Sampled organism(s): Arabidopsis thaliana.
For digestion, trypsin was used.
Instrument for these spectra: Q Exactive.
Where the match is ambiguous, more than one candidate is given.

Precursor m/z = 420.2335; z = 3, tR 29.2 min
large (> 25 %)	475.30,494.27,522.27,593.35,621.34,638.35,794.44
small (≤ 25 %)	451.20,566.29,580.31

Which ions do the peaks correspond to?
y_4 = 475.30, y_5 +Y = 638.35, y_7 +GV = 794.44, y_10 2+ +DHL = 580.31, b_5 = 522.27, b_6 +V = 621.34, a_5 = 494.27, a_6 = 593.35

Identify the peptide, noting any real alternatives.
VDHLGVYNLTK, probability 99%

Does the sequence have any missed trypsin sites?
No missed sites.

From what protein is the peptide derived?
Protein HIGH CHLOROPHYLL FLUORESCENCE PHENOTYPE 173, chloroplastic (HCF173, Q8W4D6), residues 248 to 258; it is shared, with other genes numbering 3.

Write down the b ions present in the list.
b5 and b6.